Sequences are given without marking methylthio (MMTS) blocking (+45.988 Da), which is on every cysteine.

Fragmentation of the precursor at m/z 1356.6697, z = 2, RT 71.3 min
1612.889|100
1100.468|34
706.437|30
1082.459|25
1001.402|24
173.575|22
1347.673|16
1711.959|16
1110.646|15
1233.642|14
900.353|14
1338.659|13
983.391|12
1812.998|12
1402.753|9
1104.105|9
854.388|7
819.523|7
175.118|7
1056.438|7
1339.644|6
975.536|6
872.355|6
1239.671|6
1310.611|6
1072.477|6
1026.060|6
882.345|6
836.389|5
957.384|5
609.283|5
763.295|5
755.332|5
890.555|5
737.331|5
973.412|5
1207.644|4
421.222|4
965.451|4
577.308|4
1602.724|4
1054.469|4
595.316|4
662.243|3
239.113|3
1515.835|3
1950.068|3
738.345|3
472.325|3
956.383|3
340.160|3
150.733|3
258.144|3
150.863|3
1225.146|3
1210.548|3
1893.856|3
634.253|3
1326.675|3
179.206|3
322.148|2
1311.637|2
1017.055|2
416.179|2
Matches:
  MDSGDGVTHTVPIYEGYALPHAILR (99%)
Modified residues: none
Molecular formula: C121H186N32O37S
Precursor error: -4.8 ppm
Share of listed intensity explained: 76%
Backbone bonds with an ion: 16 of 24
Precursor neutral mass: 2711.325 Da
Specificity: one end was not made by the enzyme
Peak identities:
* 1612.889 = y14
* 1100.468 = b11
* 706.437 = y6
* 1082.459 = b11-18
* 1001.402 = b10
* 1347.673 = precursor-18^2
* 1711.959 = y15
* 1110.646 = y10
* 1233.642 = y23^2
* 900.353 = b9
* 983.391 = b10-18
* 1812.998 = y16
* 1402.753 = y12
* 1104.105 = y20^2
* 819.523 = y7
* 175.118 = y1
* 975.536 = y17^2
* 872.355 = a9
* 1310.611 = b13
* 1072.477 = a11
* 1026.060 = y18^2
* 882.345 = b9-18
* 763.295 = b8
* 890.555 = y8
* 737.331 = b14^2
* 973.412 = a10
* 1602.724 = b15
* 662.243 = b7
* 239.113 = int(TH)
* 1515.835 = y13
* 1950.068 = y17
* 472.325 = y4
* 340.160 = int(THT)
* 258.144 = int(GVT)
* 1893.856 = b18
* 634.253 = a7
* 1017.055 = y18-18^2

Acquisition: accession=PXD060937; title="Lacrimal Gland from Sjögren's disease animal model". Sample from Mus musculus. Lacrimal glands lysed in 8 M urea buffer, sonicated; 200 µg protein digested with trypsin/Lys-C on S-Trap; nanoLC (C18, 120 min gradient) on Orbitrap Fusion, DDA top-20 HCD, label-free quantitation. Protein digestion was performed with trypsin. Instrument and fragmentation method: Orbitrap Fusion ETD, HCD.